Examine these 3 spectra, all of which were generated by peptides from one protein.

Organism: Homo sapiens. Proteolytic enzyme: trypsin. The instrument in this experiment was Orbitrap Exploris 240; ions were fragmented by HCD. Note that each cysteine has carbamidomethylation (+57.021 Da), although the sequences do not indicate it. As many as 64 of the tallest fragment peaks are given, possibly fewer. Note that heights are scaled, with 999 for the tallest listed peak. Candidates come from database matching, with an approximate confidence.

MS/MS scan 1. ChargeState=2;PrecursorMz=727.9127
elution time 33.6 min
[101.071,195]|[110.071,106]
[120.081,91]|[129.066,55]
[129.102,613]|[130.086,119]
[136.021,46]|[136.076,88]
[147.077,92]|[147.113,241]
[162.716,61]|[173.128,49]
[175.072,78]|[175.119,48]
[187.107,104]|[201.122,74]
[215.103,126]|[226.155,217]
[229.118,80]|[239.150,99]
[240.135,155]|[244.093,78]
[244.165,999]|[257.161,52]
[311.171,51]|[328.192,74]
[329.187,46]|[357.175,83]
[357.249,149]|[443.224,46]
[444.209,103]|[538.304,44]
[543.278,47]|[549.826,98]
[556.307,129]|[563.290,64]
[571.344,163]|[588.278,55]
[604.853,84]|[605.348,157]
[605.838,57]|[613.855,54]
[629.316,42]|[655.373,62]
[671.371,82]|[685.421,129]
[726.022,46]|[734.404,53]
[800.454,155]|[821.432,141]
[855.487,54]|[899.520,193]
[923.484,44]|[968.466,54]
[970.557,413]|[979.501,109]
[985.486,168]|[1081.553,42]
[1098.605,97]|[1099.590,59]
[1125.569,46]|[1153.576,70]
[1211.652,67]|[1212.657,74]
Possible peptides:
#1 IDQKAVDSQILPK (99%)
Matched peaks:
[101.071,195] "imm(Q)"|[110.071,106] "n/a"
[120.081,91] "n/a"|[129.066,55] "n/a"
[129.102,613] "y1-H2O"|[130.086,119] "y1-NH3"
[136.021,46] "n/a"|[136.076,88] "n/a"
[147.077,92] "n/a"|[147.113,241] "y1"
[162.716,61] "n/a"|[173.128,49] "n/a"
[175.072,78] "n/a"|[175.119,48] "n/a"
[187.107,104] "VD-CO internal"|[201.122,74] "a2"
[215.103,126] "VD internal"|[226.155,217] "y2-H2O"
[229.118,80] "b2"|[239.150,99] "n/a"
[240.135,155] "n/a"|[244.093,78] "DQ internal"
[244.165,999] "y2"|[257.161,52] "QK internal"
[311.171,51] "n/a"|[328.192,74] "b6^2"
[329.187,46] "a3"|[357.175,83] "b3"
[357.249,149] "y3"|[443.224,46] "DQKA internal"
[444.209,103] "DSQI internal"|[538.304,44] "b5-H2O"
[543.278,47] "n/a"|[549.826,98] "y10^2"
[556.307,129] "b5"|[563.290,64] "n/a"
[571.344,163] "n/a"|[588.278,55] "n/a"
[604.853,84] "y11-H2O^2"|[605.348,157] "y11-NH3^2"
[605.838,57] "n/a"|[613.855,54] "y11^2"
[629.316,42] "n/a"|[655.373,62] "b6"
[671.371,82] "y12^2"|[685.421,129] "y6"
[726.022,46] "n/a"|[734.404,53] "n/a"
[800.454,155] "y7"|[821.432,141] "n/a"
[855.487,54] "n/a"|[899.520,193] "y8"
[923.484,44] "n/a"|[968.466,54] "b9-NH3"
[970.557,413] "y9"|[979.501,109] "n/a"
[985.486,168] "b9"|[1081.553,42] "b10-NH3"
[1098.605,97] "n/a"|[1099.590,59] "n/a"
[1125.569,46] "n/a"|[1153.576,70] "n/a"
[1211.652,67] "b11"|[1212.657,74] "b11 isotope"

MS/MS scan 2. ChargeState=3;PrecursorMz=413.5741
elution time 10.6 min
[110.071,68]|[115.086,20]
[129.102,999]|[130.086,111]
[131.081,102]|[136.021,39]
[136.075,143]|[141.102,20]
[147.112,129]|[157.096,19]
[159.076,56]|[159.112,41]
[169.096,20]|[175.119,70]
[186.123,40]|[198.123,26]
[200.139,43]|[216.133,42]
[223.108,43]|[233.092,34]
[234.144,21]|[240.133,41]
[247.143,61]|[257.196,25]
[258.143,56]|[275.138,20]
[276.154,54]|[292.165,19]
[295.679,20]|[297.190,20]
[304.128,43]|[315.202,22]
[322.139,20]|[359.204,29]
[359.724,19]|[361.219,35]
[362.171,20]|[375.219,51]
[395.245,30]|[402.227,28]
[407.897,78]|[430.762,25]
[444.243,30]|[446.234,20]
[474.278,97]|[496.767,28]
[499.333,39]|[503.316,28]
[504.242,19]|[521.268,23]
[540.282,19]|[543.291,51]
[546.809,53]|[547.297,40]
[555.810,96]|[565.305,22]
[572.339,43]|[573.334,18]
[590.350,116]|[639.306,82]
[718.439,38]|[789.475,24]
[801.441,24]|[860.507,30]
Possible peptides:
#1 KYSAAKSKVEK (99%)
Matched peaks:
[110.071,68] "n/a"|[115.086,20] "n/a"
[129.102,999] "y1-H2O"|[130.086,111] "y1-NH3"
[131.081,102] "n/a"|[136.021,39] "n/a"
[136.075,143] "imm(Y)"|[141.102,20] "n/a"
[147.112,129] "y1"|[157.096,19] "n/a"
[159.076,56] "n/a"|[159.112,41] "n/a"
[169.096,20] "n/a"|[175.119,70] "n/a"
[186.123,40] "n/a"|[198.123,26] "n/a"
[200.139,43] "n/a"|[216.133,42] "n/a"
[223.108,43] "n/a"|[233.092,34] "n/a"
[234.144,21] "n/a"|[240.133,41] "n/a"
[247.143,61] "n/a"|[257.196,25] "n/a"
[258.143,56] "y2-H2O"|[275.138,20] "b2-NH3"
[276.154,54] "y2"|[292.165,19] "b2"
[295.679,20] "y5^2"|[297.190,20] "SKV-H2O internal"
[304.128,43] "YSA-H2O internal"|[315.202,22] "SKV internal"
[322.139,20] "YSA internal"|[359.204,29] "n/a"
[359.724,19] "y6^2"|[361.219,35] "n/a"
[362.171,20] "b3-NH3"|[375.219,51] "y3"
[395.245,30] "y7^2"|[402.227,28] "n/a"
[407.897,78] "prec-NH3^3"|[430.762,25] "y8^2"
[444.243,30] "SKVE internal"|[446.234,20] "n/a"
[474.278,97] "y9^2"|[496.767,28] "n/a"
[499.333,39] "n/a"|[503.316,28] "y4"
[504.242,19] "b5-NH3"|[521.268,23] "b5"
[540.282,19] "n/a"|[543.291,51] "n/a"
[546.809,53] "b10^2"|[547.297,40] "y10-NH3^2"
[555.810,96] "y10^2"|[565.305,22] "n/a"
[572.339,43] "y5-H2O"|[573.334,18] "n/a"
[590.350,116] "y5"|[639.306,82] "n/a"
[718.439,38] "y6"|[789.475,24] "y7"
[801.441,24] "n/a"|[860.507,30] "y8"

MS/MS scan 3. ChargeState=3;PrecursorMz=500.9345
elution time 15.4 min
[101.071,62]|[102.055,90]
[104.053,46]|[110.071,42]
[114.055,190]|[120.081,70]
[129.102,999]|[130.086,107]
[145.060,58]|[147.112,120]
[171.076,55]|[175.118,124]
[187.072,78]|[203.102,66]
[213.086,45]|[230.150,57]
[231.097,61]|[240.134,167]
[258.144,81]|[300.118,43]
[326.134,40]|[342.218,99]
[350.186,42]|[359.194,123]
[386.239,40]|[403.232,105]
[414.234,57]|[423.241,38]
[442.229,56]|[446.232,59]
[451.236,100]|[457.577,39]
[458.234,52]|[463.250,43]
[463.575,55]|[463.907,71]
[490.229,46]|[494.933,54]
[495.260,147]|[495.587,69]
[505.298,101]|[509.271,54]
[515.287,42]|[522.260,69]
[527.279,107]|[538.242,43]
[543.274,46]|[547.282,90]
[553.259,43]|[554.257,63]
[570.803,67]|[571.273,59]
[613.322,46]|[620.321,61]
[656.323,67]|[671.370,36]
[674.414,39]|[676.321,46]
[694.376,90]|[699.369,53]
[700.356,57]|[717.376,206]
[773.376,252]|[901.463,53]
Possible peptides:
#1 (+42.01)-AGEKVEKPDTKEK (99%)
Matched peaks:
[101.071,62] "n/a"|[102.055,90] "imm(E)"
[104.053,46] "n/a"|[110.071,42] "n/a"
[114.055,190] "b1"|[120.081,70] "n/a"
[129.102,999] "y1-H2O"|[130.086,107] "y1-NH3"
[145.060,58] "n/a"|[147.112,120] "y1"
[171.076,55] "b2"|[175.118,124] "n/a"
[187.072,78] "n/a"|[203.102,66] "n/a"
[213.086,45] "n/a"|[230.150,57] "n/a"
[231.097,61] "n/a"|[240.134,167] "n/a"
[258.144,81] "y2-H2O"|[300.118,43] "b3"
[326.134,40] "n/a"|[342.218,99] "n/a"
[350.186,42] "y6-H2O^2"|[359.194,123] "y6^2"
[386.239,40] "y3-H2O"|[403.232,105] "n/a"
[414.234,57] "y7-H2O^2"|[423.241,38] "y7^2"
[442.229,56] "KPDT internal"|[446.232,59] "n/a"
[451.236,100] "n/a"|[457.577,39] "n/a"
[458.234,52] "n/a"|[463.250,43] "y12^3"
[463.575,55] "n/a"|[463.907,71] "n/a"
[490.229,46] "n/a"|[494.933,54] "prec-H2O^3"
[495.260,147] "prec-NH3^3"|[495.587,69] "n/a"
[505.298,101] "y4"|[509.271,54] "b5-H2O"
[515.287,42] "n/a"|[522.260,69] "n/a"
[527.279,107] "b5"|[538.242,43] "n/a"
[543.274,46] "n/a"|[547.282,90] "n/a"
[553.259,43] "n/a"|[554.257,63] "n/a"
[570.803,67] "n/a"|[571.273,59] "PDTKE internal"
[613.322,46] "b11^2"|[620.321,61] "y5"
[656.323,67] "b6"|[671.370,36] "n/a"
[674.414,39] "n/a"|[676.321,46] "n/a"
[694.376,90] "y12^2"|[699.369,53] "y6-H2O"
[700.356,57] "y6-NH3"|[717.376,206] "y6"
[773.376,252] "n/a"|[901.463,53] "n/a"

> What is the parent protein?
Large ribosomal subunit protein eL6 (RPL6, Q02878).

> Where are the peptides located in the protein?
AGEKVEKPDTKEK (2-14), KYSAAKSKVEK (72-82), IDQKAVDSQILPK (248-260).

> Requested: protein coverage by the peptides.
37 of 288 residues, which is 13%.